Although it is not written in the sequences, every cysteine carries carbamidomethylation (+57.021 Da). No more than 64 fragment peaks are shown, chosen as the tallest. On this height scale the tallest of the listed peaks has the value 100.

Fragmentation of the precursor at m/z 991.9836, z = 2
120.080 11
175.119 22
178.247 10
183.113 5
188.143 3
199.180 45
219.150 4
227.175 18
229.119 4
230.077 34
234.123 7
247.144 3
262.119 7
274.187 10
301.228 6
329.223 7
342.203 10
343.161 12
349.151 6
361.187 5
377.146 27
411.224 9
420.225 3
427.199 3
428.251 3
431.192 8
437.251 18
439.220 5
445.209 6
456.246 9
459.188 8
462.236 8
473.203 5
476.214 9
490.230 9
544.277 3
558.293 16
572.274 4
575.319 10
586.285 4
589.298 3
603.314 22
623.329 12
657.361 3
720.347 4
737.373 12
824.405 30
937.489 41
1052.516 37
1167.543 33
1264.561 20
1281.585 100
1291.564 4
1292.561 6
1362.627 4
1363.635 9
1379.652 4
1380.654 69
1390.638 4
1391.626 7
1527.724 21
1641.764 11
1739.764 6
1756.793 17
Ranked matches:
1) LIDNFVNDDLSNWYVR, 99%
Formula: C90H131N23O28
Calculated mass: 1981.9534 Da
Precursor mass error: -0.4 ppm
Share of listed intensity explained: 84%
Source protein: Isoleucine--tRNA ligase (ileS, A0AAD1BKA8)
Position in protein: 896-911
Taxon: Prevotella intermedia
Measured neutral mass: 1981.953 Da
What each peak is:
175.119 y1
274.187 y2
437.251 y3
623.329 y4
737.373 y5
824.405 y6
937.489 y7
1052.516 y8
1167.543 y9
1281.585 y10
1380.654 y11
1527.724 y12
1641.764 y13
1756.793 y14
227.175 b2
342.203 b3
456.246 b4
603.314 b5
420.225 y3-NH3
720.347 y5-NH3
1264.561 y10-NH3
1363.635 y11-NH3
1739.764 y14-NH3
439.220 b4-NH3
586.285 b5-NH3
199.180 a2
428.251 a4
575.319 a5
219.150 int(FV-CO)
229.119 int(ID)
230.077 int(DN)
234.123 int(NF-CO)
247.144 int(FV)
262.119 int(NF)
343.161 int(IDN)
361.187 int(NFV)
377.146 int(DNF)
476.214 int(DNFV)
490.230 int(IDNF)
120.080 imm F

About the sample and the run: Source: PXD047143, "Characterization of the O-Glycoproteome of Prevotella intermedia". This sample is of Prevotella intermedia ATCC 25611 = DSM 20706 origin. Recorded for this sample: strain: ATCC 25611. The digestion used trypsin. Mass spectrometer: Orbitrap Fusion Lumos.